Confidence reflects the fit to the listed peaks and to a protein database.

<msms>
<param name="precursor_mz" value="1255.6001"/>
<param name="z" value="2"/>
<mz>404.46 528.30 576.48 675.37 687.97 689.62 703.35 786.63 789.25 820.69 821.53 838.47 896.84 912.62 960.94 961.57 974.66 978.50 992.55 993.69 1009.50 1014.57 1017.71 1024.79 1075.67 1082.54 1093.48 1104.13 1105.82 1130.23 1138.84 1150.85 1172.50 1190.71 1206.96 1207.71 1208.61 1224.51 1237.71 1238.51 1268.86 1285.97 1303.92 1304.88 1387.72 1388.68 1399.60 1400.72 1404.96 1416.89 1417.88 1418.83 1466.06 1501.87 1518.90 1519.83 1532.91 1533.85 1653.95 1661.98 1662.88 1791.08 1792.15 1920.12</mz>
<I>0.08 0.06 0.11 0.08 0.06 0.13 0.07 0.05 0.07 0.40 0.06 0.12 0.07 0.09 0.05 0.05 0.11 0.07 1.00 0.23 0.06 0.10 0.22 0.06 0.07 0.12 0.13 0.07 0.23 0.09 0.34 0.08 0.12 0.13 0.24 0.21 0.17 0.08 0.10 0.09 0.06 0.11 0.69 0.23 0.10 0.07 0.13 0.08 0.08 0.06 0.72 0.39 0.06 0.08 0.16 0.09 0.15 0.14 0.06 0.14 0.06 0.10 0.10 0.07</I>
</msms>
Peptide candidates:
1. AYLENEEEDNPTIGDMIGDK[+8.0142]LK[+8.0142] (confidence 0.99)
Molecular formula: C94[13C]12H168N22[15N]4O41S | Error: -0.3 ppm | Explained intensity: 76% | Cleavages seen: 15 of 21 | Order not shown by the fragments: A1-Y2, L3-E4, G14-D15, G18-D19, K20-K22
Assignments: 992.55 y(9), 1417.88 y(13), 1303.92 y(12), 820.69 y(7), 1418.83 y(13) 13C, 1138.84 y(20)++, 1206.96 y(11), 1105.82 y(10), 1304.88 y(12) 13C, 993.69 y(9) 13C, 1017.71 y(18)++, 1207.71 b(10), 1208.61 b(10) 13C, 1518.90 b(13), 1532.91 y(14), 1533.85 y(14) 13C, 1661.98 y(15), 689.62 y(6), 1190.71 b(10)-NH3, 1093.48 b(9), 1285.97 y(12)-H2O, 974.66 y(9)-H2O, 576.48 y(5), 1387.72 b(12)-H2O, 1792.15 y(16) 13C, 1791.08 y(16), 1519.83 b(13) 13C, 404.46 y(3), 1501.87 b(13)-NH3, 703.35 b(6)-NH3, 978.50 b(8), 1075.67 b(9)-H2O, 1920.12 y(17), 960.94 y(17)++, 961.57 b(8)-NH3

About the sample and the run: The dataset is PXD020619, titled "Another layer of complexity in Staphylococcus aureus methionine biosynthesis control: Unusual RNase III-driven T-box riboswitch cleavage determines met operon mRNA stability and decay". The specimen is from Staphylococcus aureus subsp. aureus str. Newman. Conditions of this sample: strain: Newman; material: cells; medium: chemically defined medium without methionine; treatment: methionine addition after methionine deprivation; dose: 10 mM methionine. The digestion used trypsin. Expect fragment mass errors of up to 0.5 m/z.